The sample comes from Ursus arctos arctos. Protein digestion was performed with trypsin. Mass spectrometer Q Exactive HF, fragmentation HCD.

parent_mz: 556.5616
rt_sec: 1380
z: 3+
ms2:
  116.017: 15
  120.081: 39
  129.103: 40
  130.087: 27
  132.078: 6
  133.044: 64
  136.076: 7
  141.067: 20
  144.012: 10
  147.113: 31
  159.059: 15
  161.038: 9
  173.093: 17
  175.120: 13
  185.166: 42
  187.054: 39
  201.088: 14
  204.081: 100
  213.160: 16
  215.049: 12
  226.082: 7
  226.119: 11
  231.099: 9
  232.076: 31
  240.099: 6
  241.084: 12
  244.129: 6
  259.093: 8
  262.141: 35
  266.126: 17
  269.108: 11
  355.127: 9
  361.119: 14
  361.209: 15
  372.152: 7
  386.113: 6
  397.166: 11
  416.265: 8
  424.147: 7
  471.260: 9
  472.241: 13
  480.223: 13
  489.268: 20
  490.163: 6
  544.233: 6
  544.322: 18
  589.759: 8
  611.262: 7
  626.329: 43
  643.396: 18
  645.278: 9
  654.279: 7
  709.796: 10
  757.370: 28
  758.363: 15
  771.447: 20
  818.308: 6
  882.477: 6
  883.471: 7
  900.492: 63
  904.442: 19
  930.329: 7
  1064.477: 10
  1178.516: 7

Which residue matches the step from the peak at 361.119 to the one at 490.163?
Observed difference: 129.044. Matching residue: glutamate (E). Residue mass: 129.043.

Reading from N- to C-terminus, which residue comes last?
That is lysine (K).

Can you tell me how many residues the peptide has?
13 residues long.

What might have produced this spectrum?
#1 C[Carbamidomethyl]AEENC[Carbamidomethyl]FMHQVDK	99%

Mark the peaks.
204.081 = a2; 133.044 = a1; 626.329 = y5; 129.103 = y1-18; 120.081 = immonium F; 262.141 = y2; 147.113 = y1; 232.076 = b2; 757.370 = y6; 130.087 = y1-17; 489.268 = y4; 904.442 = y7; 266.126 = int(HQ); 173.093 = int(AE-28); 361.209 = y3; 201.088 = int(AE); 361.119 = b3; 472.241 = y4-17; 480.223 = int(HQVD); 241.084 = int(EE-18); 397.166 = int(MHQ); 269.108 = int(MH); 709.796 = y11-18^2; 1064.477 = y8; 231.099 = int(EE-28); 471.260 = y4-18; 645.278 = y10-18^2; 589.759 = y9^2; 259.093 = int(EE); 1178.516 = y9; 654.279 = y10^2; 244.129 = y2-18; 544.233 = int(FMHQ); 490.163 = b4
Likely also present: VIEQVQQIR/2 at m/z 556.83, with 175.120 = y1; 213.160 = b2; 416.265 = y3; 544.322 = y4; 643.396 = y5; 771.447 = y6; 900.492 = y7